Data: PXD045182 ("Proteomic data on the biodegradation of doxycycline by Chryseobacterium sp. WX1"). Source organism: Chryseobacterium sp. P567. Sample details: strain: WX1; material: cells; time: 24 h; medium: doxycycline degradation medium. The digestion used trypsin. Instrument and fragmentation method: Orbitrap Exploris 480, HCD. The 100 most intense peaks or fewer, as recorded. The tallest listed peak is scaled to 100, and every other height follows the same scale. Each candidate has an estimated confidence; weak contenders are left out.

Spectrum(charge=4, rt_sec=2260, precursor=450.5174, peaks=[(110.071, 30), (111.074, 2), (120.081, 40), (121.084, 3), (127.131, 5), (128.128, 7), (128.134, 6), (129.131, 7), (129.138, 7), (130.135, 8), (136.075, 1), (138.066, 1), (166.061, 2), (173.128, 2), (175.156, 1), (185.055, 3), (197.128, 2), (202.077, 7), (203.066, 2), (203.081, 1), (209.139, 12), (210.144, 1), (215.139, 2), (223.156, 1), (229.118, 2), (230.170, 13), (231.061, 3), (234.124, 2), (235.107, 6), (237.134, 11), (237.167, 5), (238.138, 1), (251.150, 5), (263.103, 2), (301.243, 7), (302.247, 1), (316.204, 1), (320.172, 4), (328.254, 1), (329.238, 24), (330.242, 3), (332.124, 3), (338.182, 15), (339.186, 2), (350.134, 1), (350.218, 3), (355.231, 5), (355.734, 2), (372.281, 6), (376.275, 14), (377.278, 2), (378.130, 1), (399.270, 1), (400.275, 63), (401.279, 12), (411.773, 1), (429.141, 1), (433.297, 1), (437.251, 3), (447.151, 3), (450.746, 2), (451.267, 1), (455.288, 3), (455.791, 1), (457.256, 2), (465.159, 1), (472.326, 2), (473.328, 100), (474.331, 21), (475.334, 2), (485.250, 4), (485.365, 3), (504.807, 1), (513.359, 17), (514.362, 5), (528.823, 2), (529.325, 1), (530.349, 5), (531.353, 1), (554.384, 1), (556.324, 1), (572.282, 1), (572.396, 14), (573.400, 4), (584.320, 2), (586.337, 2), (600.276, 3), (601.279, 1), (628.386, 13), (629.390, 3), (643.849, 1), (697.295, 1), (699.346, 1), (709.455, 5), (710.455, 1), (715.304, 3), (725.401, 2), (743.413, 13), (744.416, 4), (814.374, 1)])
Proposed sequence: [+229.1629]-VALDDFSIHVPK[+229.1629] (high)
Modified residues: a TMT 6/10/11-plex tag on the N-terminus and a TMT 6/10/11-plex tag on K12
Intensity explained: 91%
Bonds covered: 11 of 11
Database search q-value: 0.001
Observed mass: 1798.040 Da
Order not shown by the fragments: none
Peak annotations:
y2	473.328
b2	400.275
imm(F)	120.081
imm(H)	110.071
b1	329.238
y2 iso1	474.331
b3	513.359
int SIH	338.182
y1	376.275
y3	572.396
whole tag	230.170
b5	743.413
b4	628.386
b2 iso1	401.279
int HV-CO	209.139
int HV	237.134
reporter ion	130.135
reporter ion	129.138
a1	301.243
reporter ion	129.131
reporter ion	128.128
int FS	235.107
reporter ion	128.134
a2	372.281
reporter ion	127.131
b3 iso1	514.362
y4++	355.231
y4	709.455
y2++	237.167
int IH	251.150
b5 iso1	744.416
int SIH-H2O	320.172
y3 iso1	573.400
int FSIH	485.250
b1 iso1	330.242
b4 iso1	629.390
int SIHV	437.251
int DD	231.061
imm(F) iso1	121.084
int DFS-H2O	332.124
int IHV	350.218
y6++	455.288
a3	485.365
int SIH iso1	339.186
y2 iso2	475.334
y1 iso1	377.278
y4++ iso1	355.734
y7++	528.823
int DD-CO	203.066
int DF	263.103
int LD	229.118
b5-H2O	725.401
y8++	586.337
imm(H) iso1	111.074
int VP	197.128
int DDFS	465.159
int DFS	350.134
y6++ iso1	455.791
int DDF	378.130
a1 iso1	302.247
int HV-CO iso1	210.144
y4 iso1	710.455
y3-H2O	554.384
y7++ iso1	529.325
y9++	643.849
int HV iso1	238.138
int IH-CO	223.156
y5++	411.773